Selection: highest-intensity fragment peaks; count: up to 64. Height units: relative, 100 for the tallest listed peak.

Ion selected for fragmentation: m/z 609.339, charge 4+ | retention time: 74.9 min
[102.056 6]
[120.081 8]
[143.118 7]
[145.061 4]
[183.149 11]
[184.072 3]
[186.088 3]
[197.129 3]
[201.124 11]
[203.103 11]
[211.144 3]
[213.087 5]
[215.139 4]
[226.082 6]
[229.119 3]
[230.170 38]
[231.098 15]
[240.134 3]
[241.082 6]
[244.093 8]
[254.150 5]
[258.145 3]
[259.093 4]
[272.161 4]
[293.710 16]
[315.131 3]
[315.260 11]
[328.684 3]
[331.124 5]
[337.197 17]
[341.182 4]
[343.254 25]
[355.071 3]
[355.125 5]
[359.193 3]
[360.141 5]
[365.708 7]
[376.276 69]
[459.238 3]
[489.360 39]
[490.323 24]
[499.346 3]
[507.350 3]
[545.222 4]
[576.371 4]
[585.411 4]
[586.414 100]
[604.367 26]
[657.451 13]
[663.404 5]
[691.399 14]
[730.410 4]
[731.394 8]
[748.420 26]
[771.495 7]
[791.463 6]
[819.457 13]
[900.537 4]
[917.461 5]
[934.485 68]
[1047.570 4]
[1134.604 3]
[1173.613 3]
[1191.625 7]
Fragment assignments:
mz,ion
376.276,y1+
489.360,y2+
586.414,y3+
293.710,y3++
657.451,y4+
771.495,y5+
900.537,y6+
343.254,b1+
490.323,b2+
604.367,b3+
691.399,b4+
748.420,b5+
819.457,b6+
934.485,b7+
1047.570,b8+
1134.604,b9+
1191.625,b10+
730.410,b5-H2O+
731.394,b5-NH3+
917.461,b7-NH3+
1173.613,b10-H2O+
315.260,a1+
576.371,a3+
663.404,a4+
791.463,a6+
145.061,int SG
183.149,int PL-CO
186.088,int NA
197.129,int IT-H2O
201.124,int LS
203.103,int TE-CO
211.144,int PL
213.087,int TE-H2O
215.139,int IT
226.082,int EN-H2O
229.119,int DL
231.098,int TE
240.134,int LSG-H2O
241.082,int EE-H2O
244.093,int EN
254.150,int GIT-H2O
258.145,int LSG
259.093,int EE
272.161,int GIT
315.131,int ENA
331.124,int SGAD
359.193,int SGIT
360.141,int TEE
102.056,E immonium
120.081,F immonium
230.170,intact tag
Potential peptides: {"(+229.16)-IFNSGADLSGITEENAPLK(+229.16)": "99%"}
Formula: C102[13C]8H178N24[15N]2O35
Theoretical neutral mass: 2433.3157 Da
From protein: Alpha-1-antitrypsin 1-5 (Serpina1e, Q00898)
Residues: 329-347
Species: Mus musculus
Neutral mass: 2433.327 Da
Order not shown by the fragments: I11-E13

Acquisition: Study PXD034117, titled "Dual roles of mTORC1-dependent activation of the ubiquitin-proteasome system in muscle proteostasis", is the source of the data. Derived from Mus musculus. Proteolysis was carried out with trypsin. Spectra were acquired on Q Exactive HF.